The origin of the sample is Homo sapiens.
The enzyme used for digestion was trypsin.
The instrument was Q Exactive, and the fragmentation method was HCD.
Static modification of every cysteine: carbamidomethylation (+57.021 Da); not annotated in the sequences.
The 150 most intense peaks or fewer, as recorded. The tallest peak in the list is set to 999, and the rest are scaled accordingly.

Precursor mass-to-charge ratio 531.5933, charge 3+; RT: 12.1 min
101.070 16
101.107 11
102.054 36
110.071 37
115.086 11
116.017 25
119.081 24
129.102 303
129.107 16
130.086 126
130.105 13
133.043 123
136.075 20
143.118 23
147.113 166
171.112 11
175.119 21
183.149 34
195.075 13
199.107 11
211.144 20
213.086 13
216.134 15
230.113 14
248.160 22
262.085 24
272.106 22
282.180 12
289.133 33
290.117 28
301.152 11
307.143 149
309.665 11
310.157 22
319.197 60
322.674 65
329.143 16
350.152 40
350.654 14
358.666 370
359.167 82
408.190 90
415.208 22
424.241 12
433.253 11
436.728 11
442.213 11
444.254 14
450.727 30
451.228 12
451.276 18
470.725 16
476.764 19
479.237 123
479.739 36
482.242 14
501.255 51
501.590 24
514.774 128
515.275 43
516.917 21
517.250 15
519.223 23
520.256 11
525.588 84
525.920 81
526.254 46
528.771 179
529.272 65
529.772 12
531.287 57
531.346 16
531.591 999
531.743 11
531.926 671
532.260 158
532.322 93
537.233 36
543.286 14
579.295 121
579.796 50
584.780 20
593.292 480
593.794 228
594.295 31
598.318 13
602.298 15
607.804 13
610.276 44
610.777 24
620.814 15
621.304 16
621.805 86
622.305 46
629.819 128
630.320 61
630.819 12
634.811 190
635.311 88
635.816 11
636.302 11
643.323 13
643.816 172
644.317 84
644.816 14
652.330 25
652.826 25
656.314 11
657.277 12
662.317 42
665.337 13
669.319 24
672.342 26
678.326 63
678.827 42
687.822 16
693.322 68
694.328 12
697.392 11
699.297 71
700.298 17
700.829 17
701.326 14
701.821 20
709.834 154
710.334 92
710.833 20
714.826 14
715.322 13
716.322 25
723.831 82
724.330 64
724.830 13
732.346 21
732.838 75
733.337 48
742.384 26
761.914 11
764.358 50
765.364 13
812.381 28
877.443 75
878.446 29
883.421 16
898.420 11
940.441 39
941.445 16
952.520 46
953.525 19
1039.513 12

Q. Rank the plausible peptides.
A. RRQCDLAGVETCK - almost certain

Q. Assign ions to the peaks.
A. 531.591: precursor(3+), 531.926: precursor(3+) iso1, 593.292: b10(2+), 358.666: b5(2+), 129.102: y1-H2O, 593.794: b10(2+) iso1, 634.811: b11-H2O(2+), 528.771: b9(2+), 643.816: b11(2+), 147.113: y1, 532.260: precursor(3+) iso2, 709.834: y12-H2O(2+), 307.143: y2, 130.086: y1-NH3, 133.043: immonium C(cam), 479.237: b8(2+), 710.334: y12-H2O(2+) iso1, 408.190: y3, 635.311: b11-H2O(2+) iso1, 525.588: precursor-H2O(3+), 644.317: b11(2+) iso1, 723.831: b12(2+), 359.167: b5(2+) iso1, 525.920: precursor-H2O(3+) iso1, 877.443: y8, 699.297: b5-NH3, 693.322: y6, 529.272: b9(2+) iso1, 724.330: b12(2+) iso1, 764.358: y7, 526.254: precursor-H2O(3+) iso2, 350.152: b5-NH3(2+), 940.441: b8-NH3, 479.739: b8(2+) iso1, 102.054: immonium E, 537.233: y4, 289.133: y2-H2O, 594.295: b10(2+) iso2, 450.727: b7(2+), 878.446: y8 iso1, 290.117: y2-NH3, 812.381: b6-NH3, 716.322: b5, 262.085: internal TC, 519.223: y4-H2O, 415.208: b6(2+), 584.780: b10-NH3(2+), 710.833: y12-H2O(2+) iso2, 700.298: b5-NH3 iso1, 470.725: b8-NH3(2+), 883.421: b7-NH3, 941.445: b8-NH3 iso1, 101.070: immonium Q, 644.816: b11(2+) iso2, 350.654: b5-NH3(2+) iso1, 714.826: b12-H2O(2+), 130.105: y1-H2O iso1, 765.364: y7 iso1, 715.322: b12-H2O(2+) iso1, 724.830: b12(2+) iso2, 451.228: b7(2+) iso1, 1039.513: b9-NH3, 529.772: b9(2+) iso2, 694.328: y6 iso1, 424.241: b3-NH3, 520.256: b9-NH3(2+), 101.107: immonium K, 636.302: y5, 442.213: b7-NH3(2+), 301.152: b4(2+), 635.816: b11-H2O(2+) iso2

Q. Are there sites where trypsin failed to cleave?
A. 2 missed, following R1 and R2.

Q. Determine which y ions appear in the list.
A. y1, y2, y3, y4, y5, y6, y7 and y8.

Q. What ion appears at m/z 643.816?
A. For m/z 643.816, the assignment is b11(2+): the first 11 residues (RRQCDLAGVET), charge 2+.

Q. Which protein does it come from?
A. Leucine carboxyl methyltransferase 1 (LCMT1, Q9UIC8), residues 247 to 259.